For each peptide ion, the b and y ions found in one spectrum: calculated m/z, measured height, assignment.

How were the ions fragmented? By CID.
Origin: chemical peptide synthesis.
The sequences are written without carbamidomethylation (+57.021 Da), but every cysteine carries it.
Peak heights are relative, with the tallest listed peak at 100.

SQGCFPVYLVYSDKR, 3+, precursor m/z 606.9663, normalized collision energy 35
175.119 0.2 y1, 216.098 6.4 b2, 253.140 0.1 y4(2+), 273.119 0.9 b3, 303.214 3.4 y2, 334.672 0.2 y5(2+), 384.206 0.1 y6(2+), 418.241 0.1 y3
433.150 0.6 b4, 440.748 0.1 y7(2+), 505.273 0.8 y4, 522.280 0.4 y8(2+), 580.218 1.3 b5, 620.340 3.4 y10(2+), 668.336 1.0 y5, 677.271 0.1 b6
693.874 9.3 y11(2+), 767.405 0.5 y6, 773.890 7.4 y12(2+), 776.340 0.6 b7, 802.401 100.0 y13(2+), 822.890 0.1 b14(2+), 866.430 0.1 y14(2+), 880.489 0.4 y7
939.403 0.6 b8, 1043.552 0.5 y8, 1052.487 0.2 b9, 1142.620 0.1 y9, 1151.555 0.4 b10, 1239.673 0.2 y10

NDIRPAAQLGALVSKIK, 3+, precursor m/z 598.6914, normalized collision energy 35
230.077 10.7 b2, 238.166 0.4 y4(2+), 250.135 0.6 b4(2+), 260.197 9.0 y2, 334.180 6.3 b6(2+), 343.161 16.7 b3, 344.242 15.4 y6(2+), 369.698 13.2 b7(2+)
388.292 4.9 y3, 408.271 21.8 y8(2+), 433.728 46.6 b8(2+), 464.813 31.8 y9(2+), 475.324 41.6 y4, 490.270 37.6 b9(2+), 499.262 13.8 b4, 518.780 78.9 b10(2+)
528.842 14.1 y10(2+), 554.299 48.8 b11(2+), 564.361 12.2 y11(2+), 574.392 87.6 y5, 610.841 21.3 b12(2+), 648.406 12.7 y13(2+), 660.375 19.8 b13(2+), 667.352 10.7 b6
687.476 54.1 y6, 703.891 16.2 b14(2+), 726.456 25.4 y14(2+), 738.389 17.1 b7, 758.513 31.7 y7, 767.939 59.3 b15(2+), 782.998 92.3 y15(2+), 815.535 100.0 y8
824.481 47.8 b16(2+), 840.512 20.4 y16(2+), 866.448 59.2 b8, 928.619 24.2 y9, 979.532 15.5 b9, 1036.553 3.2 b10, 1056.678 1.4 y10, 1107.591 10.3 b11
1127.715 0.3 y11, 1198.752 0.2 y12, 1220.675 3.0 b12, 1319.743 4.3 b13, 1406.775 1.7 b14

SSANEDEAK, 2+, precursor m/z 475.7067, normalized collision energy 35
147.113 10.7 y1, 175.071 21.5 b2, 218.150 13.5 y2, 246.108 4.4 b3, 296.135 0.1 y5(2+), 347.193 6.8 y3, 353.156 0.9 y6(2+), 360.151 6.2 b4
388.675 18.4 y7(2+), 432.191 17.3 y8(2+), 462.219 22.5 y4, 489.194 5.5 b5, 591.262 22.4 y5, 604.221 4.0 b6, 705.305 53.5 y6, 733.263 6.5 b7
776.342 100.0 y7, 804.301 7.8 b8, 863.374 3.2 y8

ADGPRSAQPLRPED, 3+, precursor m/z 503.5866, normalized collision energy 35
187.071 4.6 b2, 244.093 1.2 b3, 249.127 1.8 b5(2+), 263.087 0.7 y2, 315.166 0.7 y5(2+), 328.162 10.1 b7(2+), 341.146 1.4 b4, 360.140 6.9 y3
363.693 54.2 y6(2+), 392.191 100.0 b8(2+), 427.722 8.3 y7(2+), 440.717 5.3 b9(2+), 463.241 1.3 y8(2+), 497.247 5.9 b5, 497.259 5.9 b10(2+), 516.241 6.0 y4
575.310 5.6 b11(2+), 584.279 1.9 b6, 623.836 1.1 b12(2+), 629.325 5.0 y5, 633.333 3.2 y11(2+), 655.316 6.8 b7, 661.844 29.7 y12(2+), 688.357 12.1 b13(2+)
719.358 2.8 y13(2+), 726.378 96.1 y6, 783.374 19.8 b8, 854.437 0.9 y7, 880.427 0.1 b9

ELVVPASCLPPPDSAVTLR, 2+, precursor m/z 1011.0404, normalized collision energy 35
288.203 0.1 y2, 342.202 2.7 b3, 389.251 1.9 y3, 441.271 2.3 b4, 478.264 0.2 y9(2+), 488.319 1.1 y4, 526.790 0.5 y10(2+), 538.324 0.4 b5
559.356 0.9 y5, 583.332 0.1 y11(2+), 609.361 0.9 b6, 646.388 3.8 y6, 663.348 0.1 y12(2+), 696.393 1.1 b7, 706.864 0.4 y13(2+), 742.382 0.2 y14(2+)
761.415 0.3 y7, 790.909 56.8 y15(2+), 840.443 21.1 y16(2+), 856.423 4.4 b8, 858.468 1.1 y8, 889.977 1.1 y17(2+), 946.519 1.5 y18(2+), 955.521 8.6 y9
969.507 37.2 b9, 1052.573 100.0 y10, 1066.560 2.9 b10, 1163.613 1.7 b11, 1165.658 8.9 y11, 1260.666 0.1 b12, 1325.688 5.3 y12, 1375.693 1.6 b13
1412.720 5.0 y13, 1462.725 0.4 b14, 1483.757 1.0 y14, 1533.762 0.5 b15, 1580.810 31.2 y15, 1632.830 2.0 b16, 1679.879 0.8 y16, 1733.878 0.5 b17
1778.947 0.1 y17, 1846.962 2.0 b18

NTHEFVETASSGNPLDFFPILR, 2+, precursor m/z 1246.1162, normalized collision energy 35
353.157 0.7 b3, 401.287 0.7 y3, 482.199 10.4 b4, 498.340 35.9 y4, 602.267 0.5 b11(2+), 629.268 14.8 b5, 645.408 27.0 y5, 687.800 0.7 b13(2+)
688.372 0.1 y12(2+), 728.336 21.4 b6, 736.326 0.4 b14(2+), 767.407 0.3 y14(2+), 792.477 59.1 y6, 850.382 0.2 b16(2+), 857.379 24.4 b7, 882.452 1.5 y16(2+)
907.504 25.8 y7, 958.427 13.4 b8, 997.450 0.8 b18(2+), 1005.520 0.9 y18(2+), 1020.588 2.9 y8, 1029.464 32.3 b9, 1070.042 0.8 y19(2+), 1102.518 1.4 b20(2+)
1116.496 17.7 b10, 1117.641 100.0 y9, 1138.571 57.9 y20(2+), 1189.095 5.5 y21(2+), 1203.528 14.7 b11, 1231.683 13.2 y10, 1260.549 4.1 b12, 1288.705 42.2 y11
1374.592 47.4 b13, 1375.737 59.8 y12, 1462.769 68.4 y13, 1471.645 2.0 b14, 1533.806 30.7 y14, 1584.729 12.7 b15, 1634.854 42.0 y15, 1699.756 31.2 b16
1763.896 35.5 y16, 1846.824 19.4 b17, 1862.965 13.7 y17, 1993.893 28.2 b18

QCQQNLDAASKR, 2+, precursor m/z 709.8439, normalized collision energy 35
289.096 5.5 b2, 303.214 5.4 y2, 324.177 0.1 y6(2+), 390.246 17.6 y3, 417.155 5.4 b3, 437.741 0.4 y8(2+), 461.283 14.6 y4, 501.770 2.5 y9(2+)
532.320 100.0 y5, 545.214 2.1 b4, 565.799 6.0 y10(2+), 645.815 20.8 y11(2+), 647.347 43.1 y6, 659.257 5.2 b5, 760.431 16.2 y7, 772.341 4.9 b6
874.474 23.8 y8, 887.368 24.9 b7, 958.405 2.5 b8, 1002.533 14.0 y9, 1029.442 3.9 b9, 1116.474 3.0 b10, 1130.591 18.2 y10, 1244.569 7.3 b11
1290.622 0.5 y11